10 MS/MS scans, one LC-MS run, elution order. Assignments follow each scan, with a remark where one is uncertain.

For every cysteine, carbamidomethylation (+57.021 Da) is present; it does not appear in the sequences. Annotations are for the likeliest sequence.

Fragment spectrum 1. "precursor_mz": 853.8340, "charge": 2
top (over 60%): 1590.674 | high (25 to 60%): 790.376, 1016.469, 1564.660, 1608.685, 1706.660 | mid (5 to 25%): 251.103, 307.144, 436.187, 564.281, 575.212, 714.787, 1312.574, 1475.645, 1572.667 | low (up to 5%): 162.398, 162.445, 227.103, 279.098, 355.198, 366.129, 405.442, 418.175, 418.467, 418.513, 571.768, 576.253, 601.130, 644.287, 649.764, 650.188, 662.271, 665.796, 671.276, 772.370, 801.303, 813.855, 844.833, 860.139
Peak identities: 307.144: y2 +CK, 436.187: y3 +E, 564.281: y4 +K, 790.376: y6 +PE, 1016.469: y8 +PE, 671.276: y11++ +GTS(+79.97), 714.787: y12++ +S, 279.098: b2 +DY, 366.129: b3 +S, 418.175: y3-H2O, 772.370: y6-H2O, 662.271: y11-H2O++, 665.796: y12-H3PO4++, 251.103: a2, 844.833: precursor-H2O++, 1706.660: precursor, 355.198: int(PEK)
Top hit: DYSGTS(+79.97)PEPEKECK, more likely than not, 65%; else DYSGT(+79.97)SPEPEKECK, less likely, 30%
The peaks do not settle the modification site.
Neutral mass: 1705.653 Da

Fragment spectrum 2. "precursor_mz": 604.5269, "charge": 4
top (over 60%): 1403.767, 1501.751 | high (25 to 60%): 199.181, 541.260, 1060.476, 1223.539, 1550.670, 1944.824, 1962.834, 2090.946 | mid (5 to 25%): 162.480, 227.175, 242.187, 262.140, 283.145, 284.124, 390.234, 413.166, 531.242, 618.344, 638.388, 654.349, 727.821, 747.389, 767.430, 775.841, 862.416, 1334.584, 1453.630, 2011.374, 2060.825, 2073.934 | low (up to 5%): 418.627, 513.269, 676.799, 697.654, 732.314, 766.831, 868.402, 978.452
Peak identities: 262.140: y2 +DK, 390.234: y3 +K, 618.344: y5 +EV, 747.389: y6 +E, 862.416: y7 +D, 2060.825: y17, 227.175: b2 +LL, 638.388: b6, 767.430: b7 +E, 1060.476: y9-H3PO4, 1223.539: y10-H3PO4, 676.799: y11-H3PO4++, 1453.630: y12-H3PO4, 775.841: y13-H3PO4++, 1962.834: y17-H3PO4, 2090.946: y18-H3PO4, 199.181: a2, 242.187: int(LK), 284.124: int(PGE), 413.166: int(PGEE)
Top hit: LLKPGEEPTEYT(+79.97)DDEEVKDK, almost certain, 98%
Modified residues: phosphorylation on T12
Precursor mass error: +0.3 ppm
Neutral mass: 2414.078 Da
Order taken from the database: P4-E6, P8-D13, E16-V17, D19-K20

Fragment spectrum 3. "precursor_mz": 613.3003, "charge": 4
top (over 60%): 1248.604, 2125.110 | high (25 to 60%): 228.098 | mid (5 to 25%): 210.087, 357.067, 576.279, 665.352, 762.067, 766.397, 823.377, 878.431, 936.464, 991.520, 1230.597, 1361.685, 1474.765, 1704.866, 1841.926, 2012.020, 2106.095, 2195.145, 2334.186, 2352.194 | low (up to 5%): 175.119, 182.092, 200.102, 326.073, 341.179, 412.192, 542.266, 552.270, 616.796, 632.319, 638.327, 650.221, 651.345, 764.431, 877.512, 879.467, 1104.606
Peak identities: 175.119: y1 +R, 542.266: y4 +ETH, 823.377: y7 +GSH, 412.192: y7++, 936.464: y8 +L, 576.279: y10++ +SQ, 1248.604: y11 +P, 1361.685: y12 +L, 1474.765: y13 +L, 1704.866: y15 +TE, 1841.926: y16 +H, 638.327: y17+++ +A, 2012.020: y18 +V, 2125.110: y19 +L, 326.073: b3 +S(+79.97)SA, 1230.597: y11-H2O, 228.098: b3-H3PO4, 341.179: b4-H3PO4, 878.431: b9-H3PO4, 991.520: b10-H3PO4, 1104.606: b11-H3PO4
Top hit: S(+79.97)SALVAHTELLPSQLGSHETHR, about even, 60%; else SS(+79.97)ALVAHTELLPSQLGSHETHR, about even, 40%
The peaks do not settle the modification site.
Neutral mass: 2449.172 Da

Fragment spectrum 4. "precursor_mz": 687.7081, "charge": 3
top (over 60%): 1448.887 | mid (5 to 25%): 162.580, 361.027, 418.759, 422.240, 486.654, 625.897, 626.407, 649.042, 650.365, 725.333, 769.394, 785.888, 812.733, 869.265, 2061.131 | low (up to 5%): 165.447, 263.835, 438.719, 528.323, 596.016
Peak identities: 528.323: y4, 625.897: y11++, 1448.887: y13 +PT
Top hit: S(+79.97)GSTSLPTPVALITKPQRK, less likely, 20%; else SGS(+79.97)TSLPTPVALITKPQRK, less likely, 20%; else SGST(+79.97)SLPTPVALITKPQRK, less likely, 10%; else SGSTS(+79.97)LPTPVALITKPQRK, less likely, 5%
The peaks do not settle the modification site.
Neutral mass: 2060.102 Da

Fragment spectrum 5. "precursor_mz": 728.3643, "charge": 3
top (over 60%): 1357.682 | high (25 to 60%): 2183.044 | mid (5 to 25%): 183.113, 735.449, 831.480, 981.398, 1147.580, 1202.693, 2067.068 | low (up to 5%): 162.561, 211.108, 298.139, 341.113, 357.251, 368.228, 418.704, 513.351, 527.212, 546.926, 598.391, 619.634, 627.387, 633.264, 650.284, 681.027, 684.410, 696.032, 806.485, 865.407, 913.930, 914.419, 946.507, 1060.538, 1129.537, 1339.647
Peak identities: 357.251: y3 +PLK, 598.391: y5 +LQ, 735.449: y6 +H, 368.228: y6++, 806.485: y7 +A, 1202.693: y11, 981.398: b9, 913.930: b17++
Top hit: SGTS(+79.97)PEKVDPDALAHLQPLK, more likely than not, 65%; else S(+79.97)GTSPEKVDPDALAHLQPLK, less likely, 15%; else SGT(+79.97)SPEKVDPDALAHLQPLK, less likely, 10%
The peaks do not settle the modification site.
Neutral mass: 2182.071 Da

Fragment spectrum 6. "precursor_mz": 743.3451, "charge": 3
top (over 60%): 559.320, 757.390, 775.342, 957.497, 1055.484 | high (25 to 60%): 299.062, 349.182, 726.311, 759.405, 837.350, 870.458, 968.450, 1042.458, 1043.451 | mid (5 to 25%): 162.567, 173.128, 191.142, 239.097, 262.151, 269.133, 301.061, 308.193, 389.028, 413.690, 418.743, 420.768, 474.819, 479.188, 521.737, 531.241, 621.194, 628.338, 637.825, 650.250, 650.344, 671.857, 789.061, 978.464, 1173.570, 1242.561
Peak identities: 262.151: y2 +SR, 349.182: y3 +S, 559.320: y5 +PL, 726.311: y6 +S(+79.97), 968.450: y8 +LE, 1055.484: y9 +S, 775.342: b7, 1173.570: b11, 628.338: y6-H3PO4, 757.390: y7-H3PO4, 837.350: y7-H2O, 870.458: y8-H3PO4, 957.497: y9-H3PO4, 1042.458: b10-H2O, 1043.451: b10-NH3, 521.737: b10-H2O++, 1242.561: b12-H2O, 978.464: b19-H3PO4++
Top hit: TSRPDMSPTSLSLES(+79.97)PLSSR, highly likely, 90%
Modified residues: phosphorylation on S15
Precursor mass error: -2.6 ppm
From protein: Phospholipid phosphatase 3-like (LOC113067695, A0A6P6MIN7)
Neutral mass: 2227.013 Da
Order taken from the database: T1-S7, P8-L11, L13-E14, P16-L17, S19-R20

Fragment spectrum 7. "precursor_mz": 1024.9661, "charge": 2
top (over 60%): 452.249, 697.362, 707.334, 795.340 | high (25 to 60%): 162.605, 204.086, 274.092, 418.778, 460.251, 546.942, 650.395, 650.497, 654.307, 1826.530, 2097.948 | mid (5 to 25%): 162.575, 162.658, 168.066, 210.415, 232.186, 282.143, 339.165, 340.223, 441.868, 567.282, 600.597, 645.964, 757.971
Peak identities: 460.251: y4, 795.340: y7 +PAS(+79.97), 282.143: b3 +(-17.03)-QVA, 339.165: b4 +G, 452.249: b5 +L, 567.282: b6 +D, 654.307: b7 +S, 697.362: y7-H3PO4, 707.334: b8-H2O
Top hit: (-17.03)-QVAGLDSALSEEAPAS(+79.97)PSTR, highly likely, 90%
Modified residues: cyclisation to pyroglutamate on the N-terminus and phosphorylation on S16
Precursor mass error: +3.8 ppm
Neutral mass: 2047.918 Da
Order taken from the database: Q1-A3, A8-A13, P14-S16, P17-R20

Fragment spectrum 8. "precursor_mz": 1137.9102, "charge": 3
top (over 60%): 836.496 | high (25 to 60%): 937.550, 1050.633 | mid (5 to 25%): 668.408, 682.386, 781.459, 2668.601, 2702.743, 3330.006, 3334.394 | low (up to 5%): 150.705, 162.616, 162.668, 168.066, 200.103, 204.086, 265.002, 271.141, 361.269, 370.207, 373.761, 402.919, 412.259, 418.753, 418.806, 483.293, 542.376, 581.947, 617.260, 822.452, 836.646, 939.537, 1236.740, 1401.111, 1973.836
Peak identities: 668.408: y6, 836.496: y8 +PA, 418.753: y8++, 937.550: y9 +T, 1050.633: y10 +L, 1236.740: y12 +SV, 200.103: b2 +AQ, 271.141: b3 +A, 370.207: b4 +V, 483.293: b5 +L, 682.386: b7 +QA, 781.459: b8 +V, 939.537: b10 +SA, 412.259: int(QAVL)
Top hit: AQAVLQAVSAVQEGGS(+79.97)PSSAAGESVLTPAPSPVLR, about even, 60%; else AQAVLQAVSAVQEGGSPSS(+79.97)AAGESVLTPAPSPVLR, less likely, 15%; else AQAVLQAVSAVQEGGSPS(+79.97)SAAGESVLTPAPSPVLR, less likely, 10%
The peaks do not settle the modification site.
Neutral mass: 3410.709 Da

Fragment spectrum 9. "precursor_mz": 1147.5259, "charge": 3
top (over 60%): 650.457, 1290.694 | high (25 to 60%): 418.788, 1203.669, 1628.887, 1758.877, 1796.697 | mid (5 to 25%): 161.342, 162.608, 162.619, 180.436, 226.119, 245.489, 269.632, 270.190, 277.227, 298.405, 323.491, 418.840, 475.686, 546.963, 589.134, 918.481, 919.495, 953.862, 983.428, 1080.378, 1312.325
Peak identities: 918.481: y9, 1203.669: y12 +TLA, 1290.694: y13 +S, 1628.887: y16 +PQL, 270.190: b2 +RL
Top hit: RLS(+79.97)NVSSSGSINM(+15.99)TDS(+79.97)PQLSTLADQVSASLAK, less likely, 5%; else RLSNVS(+79.97)SSGSINM(+15.99)TDS(+79.97)PQLSTLADQVSASLAK, less likely, 5%; else RLSNVSS(+79.97)SGSINM(+15.99)TDS(+79.97)PQLSTLADQVSASLAK, less likely, 5%; else RLSNVSSS(+79.97)GSINM(+15.99)TDS(+79.97)PQLSTLADQVSASLAK, less likely, 5%
The peaks do not settle the modification site.
Neutral mass: 3439.556 Da

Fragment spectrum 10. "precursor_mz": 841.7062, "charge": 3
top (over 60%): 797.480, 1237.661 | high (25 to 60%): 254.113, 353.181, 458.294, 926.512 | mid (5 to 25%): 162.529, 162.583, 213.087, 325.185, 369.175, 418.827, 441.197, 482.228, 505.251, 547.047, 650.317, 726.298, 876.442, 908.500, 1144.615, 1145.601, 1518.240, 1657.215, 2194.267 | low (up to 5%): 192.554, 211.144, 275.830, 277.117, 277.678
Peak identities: 458.294: y4, 797.480: y7 +PLE, 926.512: y8 +E, 1237.661: y11 +PDV, 908.500: y8-H2O, 254.113: b3-H3PO4, 353.181: b4-H3PO4, 482.228: b5-H3PO4, 726.298: b7-H3PO4, 211.144: int(PL), 213.087: int(PD), 277.117: int(EF), 441.197: int(PDVE)
Top hit: (+42.01)-AAS(+79.97)VEDEFEDAPDVEPLEPTLK, highly likely, 90%
Modified residues: acetylation on the N-terminus and phosphorylation on S3
Precursor mass error: -0.9 ppm
From protein: ATPase asna1-like (LOC113101076, A0A6P6PKT1)
Neutral mass: 2522.097 Da
Order taken from the database: A1-A11, P12-V14, P16-E18, P19-K22

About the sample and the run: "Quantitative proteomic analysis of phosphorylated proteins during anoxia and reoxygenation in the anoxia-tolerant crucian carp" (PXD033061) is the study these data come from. Taxon: Carassius carassius. Brain tissue lysed, acetone-precipitated, reduced, alkylated and trypsin-digested; phosphopeptides enriched on TiO2; nano-LC C18 50 cm, 180 min gradient; Q Exactive data-dependent top-10 HCD, label-free quantitation. Recorded for this sample: material: brain; extract: phosphopeptides (TiO2 enrichment). The protease here was trypsin. Instrument for these spectra: Q Exactive.